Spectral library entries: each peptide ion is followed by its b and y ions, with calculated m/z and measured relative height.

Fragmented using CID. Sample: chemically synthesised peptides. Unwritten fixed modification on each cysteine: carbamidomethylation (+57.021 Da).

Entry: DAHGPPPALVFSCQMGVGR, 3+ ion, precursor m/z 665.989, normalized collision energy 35
187.07 (1) [b2]
194.62 (1) [y4++]
232.14 (12) [y2]
260.14 (1) [y5++]
288.13 (1) [b6++]
324.13 (1) [b3]
324.17 (1) [y6++]
331.21 (5) [y3]
336.66 (1) [b7++]
372.18 (1) [b8++]
381.15 (1) [b4]
388.23 (15) [y4]
404.18 (2) [y7++]
428.72 (8) [b9++]
447.70 (4) [y8++]
478.20 (22) [b5]
478.25 (22) [b10++]
519.27 (11) [y5]
521.23 (13) [y9++]
551.79 (21) [b11++]
570.77 (4) [y10++]
575.26 (1) [b6]
595.30 (15) [b12++]
627.31 (1) [y11++]
647.33 (20) [y6]
672.31 (1) [b7]
711.36 (1) [y13++]
739.35 (17) [b14++]
743.35 (3) [b8]
804.87 (32) [b15++]
807.36 (11) [y7]
808.41 (3) [y15++]
833.38 (20) [b16++]
836.92 (1) [y16++]
856.43 (9) [b9]
882.91 (100) [b17++]
894.39 (14) [y8]
911.42 (13) [b18++]
955.50 (11) [b10]
1041.46 (11) [y9]
1102.57 (4) [b11]
1140.53 (1) [y10]
1189.60 (1) [b12]
1349.63 (1) [b13]

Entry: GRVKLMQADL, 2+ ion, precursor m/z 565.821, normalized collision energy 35
214.13 (2) [b2]
247.13 (5) [y2]
313.20 (4) [b3]
318.17 (2) [y3]
343.21 (2) [b6++]
407.24 (4) [b7++]
409.73 (2) [y7++]
441.29 (10) [b4]
442.76 (13) [b8++]
446.22 (7) [y4]
459.26 (2) [y8++]
500.27 (100) [b9++]
537.31 (9) [y9++]
554.38 (10) [b5]
577.27 (1) [y5]
685.42 (14) [b6]
690.35 (2) [y6]
813.48 (6) [b7]
818.44 (2) [y7]
884.51 (4) [b8]
917.51 (2) [y8]
999.54 (2) [b9]

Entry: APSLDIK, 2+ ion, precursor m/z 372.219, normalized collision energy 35
147.11 (3) [y1]
169.10 (19) [b2]
256.13 (2) [b3]
260.20 (94) [y2]
288.17 (3) [y5++]
336.70 (100) [y6++]
375.22 (1) [y3]
484.24 (90) [b5]
488.31 (3) [y4]
575.34 (55) [y5]
597.32 (2) [b6]
672.39 (7) [y6]

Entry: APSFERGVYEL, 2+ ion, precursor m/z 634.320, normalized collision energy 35
256.13 (1) [b3]
261.14 (3) [y2]
344.67 (1) [b6++]
373.19 (1) [b7++]
403.20 (2) [b4]
422.72 (2) [b8++]
424.21 (11) [y3]
433.22 (1) [y7++]
504.25 (9) [b9++]
506.76 (1) [y8++]
523.28 (1) [y4]
532.24 (3) [b5]
550.27 (1) [y9++]
568.77 (100) [b10++]
580.30 (2) [y5]
598.80 (33) [y10++]
688.34 (6) [b6]
736.40 (5) [y6]
745.36 (2) [b7]
844.43 (44) [b8]
865.44 (7) [y7]
1007.49 (32) [b9]
1012.51 (6) [y8]
1099.54 (12) [y9]
1136.54 (7) [b10]
1196.59 (1) [y10]

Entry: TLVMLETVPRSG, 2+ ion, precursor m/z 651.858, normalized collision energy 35
215.14 (4) [b2]
314.21 (7) [b3]
319.17 (4) [y3]
373.20 (1) [y7++]
416.23 (100) [y4]
445.25 (5) [b4]
495.26 (5) [y9++]
515.29 (22) [y5]
544.79 (13) [y10++]
558.33 (18) [b5]
570.83 (11) [b10++]
601.33 (8) [y11++]
614.34 (59) [b11++]
616.34 (27) [y6]
687.37 (14) [b6]
745.38 (18) [y7]
788.42 (15) [b7]
858.47 (9) [y8]
887.49 (39) [b8]
984.54 (2) [b9]
989.51 (10) [y9]
1088.58 (8) [y10]
1140.64 (2) [b10]
1201.66 (1) [y11]

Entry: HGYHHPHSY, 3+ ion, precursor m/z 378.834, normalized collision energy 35
182.08 (34) [y1]
195.09 (13) [b2]
248.11 (11) [b4++]
269.11 (67) [y2]
316.64 (60) [b5++]
320.65 (97) [y5++]
358.15 (4) [b3]
389.17 (5) [y6++]
433.69 (54) [b7++]
477.21 (100) [b8++]
495.21 (95) [b4]
499.22 (52) [y8++]
503.22 (69) [y4]
632.27 (10) [b5]
729.32 (7) [b6]

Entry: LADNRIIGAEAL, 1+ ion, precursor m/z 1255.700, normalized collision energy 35
414.20 (1) [b4]
460.24 (1) [y5]
570.30 (2) [b5]
573.32 (1) [y6]
683.38 (1) [b6]
686.41 (1) [y7]
796.47 (1) [b7]
842.51 (2) [y8]
853.49 (1) [b8]
924.53 (2) [b9]
956.55 (100) [y9]
1053.57 (19) [b10]
1071.58 (6) [y10]
1124.61 (5) [b11]
1142.62 (15) [y11]

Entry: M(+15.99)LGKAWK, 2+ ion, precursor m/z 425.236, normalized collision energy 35
147.11 (35) [y1]
259.14 (12) [b5++]
261.13 (22) [b2]
295.18 (13) [y5++]
333.19 (55) [y2]
351.72 (17) [y6++]
352.18 (44) [b6++]
404.23 (64) [y3]
446.24 (9) [b4]
517.28 (24) [b5]
532.32 (16) [y4]
589.35 (100) [y5]
702.43 (55) [y6]
703.36 (68) [b6]

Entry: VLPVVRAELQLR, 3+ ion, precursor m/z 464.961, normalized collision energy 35
175.12 (1) [y1]
213.16 (9) [b2]
265.18 (1) [y4++]
288.20 (1) [y2]
310.21 (1) [b3]
332.73 (1) [b6++]
365.22 (1) [y6++]
368.25 (1) [b7++]
409.28 (1) [b4]
416.26 (1) [y3]
432.77 (1) [b8++]
443.27 (1) [y7++]
489.31 (1) [b9++]
492.80 (1) [y8++]
508.35 (1) [b5]
529.35 (1) [y4]
542.34 (1) [y9++]
553.34 (1) [b10++]
590.86 (100) [y10++]
609.88 (1) [b11++]
647.40 (1) [y11++]
658.39 (1) [y5]
729.43 (1) [y6]
735.49 (1) [b7]
864.53 (1) [b8]

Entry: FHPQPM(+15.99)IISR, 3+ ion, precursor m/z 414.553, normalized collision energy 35
175.12 (2) [y1]
188.12 (3) [y3++]
244.66 (6) [y4++]
255.63 (1) [b4++]
262.15 (22) [y2]
285.13 (26) [b2]
304.15 (12) [b5++]
318.18 (1) [y5++]
366.71 (93) [y6++]
375.24 (66) [y3]
377.67 (100) [b6++]
382.19 (3) [b3]
430.74 (1) [y7++]
434.21 (37) [b7++]
479.26 (42) [y8++]
488.32 (64) [y4]
490.75 (16) [b8++]
510.25 (34) [b4]
534.27 (3) [b9++]
547.79 (1) [y9++]
607.30 (3) [b5]
635.35 (4) [y5]
732.41 (3) [y6]
754.33 (12) [b6]
867.42 (5) [b7]
980.50 (1) [b8]

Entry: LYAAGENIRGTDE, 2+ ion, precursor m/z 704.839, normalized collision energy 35
263.09 (15) [y2]
277.15 (39) [b2]
345.67 (1) [y6++]
348.19 (43) [b3]
364.14 (1) [y3]
419.23 (17) [b4]
421.16 (12) [y4]
467.22 (1) [y8++]
476.25 (4) [b5]
494.76 (1) [b9++]
495.73 (2) [y9++]
523.27 (1) [b10++]
531.25 (4) [y10++]
566.77 (39) [y11++]
573.80 (5) [b11++]
577.26 (55) [y5]
605.29 (13) [b6]
631.31 (52) [b12++]
648.30 (16) [y12++]
690.34 (16) [y6]
719.34 (4) [b7]
804.38 (39) [y7]
832.42 (19) [b8]
933.43 (22) [y8]
988.52 (38) [b9]
990.45 (100) [y9]
1045.54 (3) [b10]
1061.49 (63) [y10]
1132.52 (81) [y11]
1146.59 (27) [b11]
1261.62 (2) [b12]
1295.59 (2) [y12]

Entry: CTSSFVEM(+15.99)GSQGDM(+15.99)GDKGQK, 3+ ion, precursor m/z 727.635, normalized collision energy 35
262.09 (26) [b2]
275.17 (1) [y2]
288.16 (1) [y5++]
332.19 (9) [y3]
349.12 (7) [b3]
390.19 (19) [y7++]
436.15 (4) [b4]
447.70 (4) [y8++]
460.29 (20) [y4]
476.21 (9) [y9++]
575.31 (4) [y5]
583.22 (7) [b5]
583.76 (7) [y11++]
612.27 (29) [y12++]
632.34 (5) [y6]
682.29 (7) [b6]
685.79 (45) [y13++]
750.31 (60) [y14++]
779.37 (12) [y7]
799.84 (100) [y15++]
811.33 (3) [b7]
873.38 (83) [y16++]
894.40 (3) [y8]
916.89 (82) [y17++]
951.42 (35) [y9]
953.87 (4) [b18++]
958.36 (4) [b8]
1010.93 (27) [y19++]
1079.48 (2) [y10]
1102.42 (1) [b10]
1166.51 (1) [y11]
1223.53 (1) [y12]
1230.48 (1) [b11]
1287.50 (1) [b12]
1370.57 (1) [y13]
1402.52 (2) [b13]
1499.61 (1) [y14]
1549.56 (1) [b14]
1721.61 (1) [b16]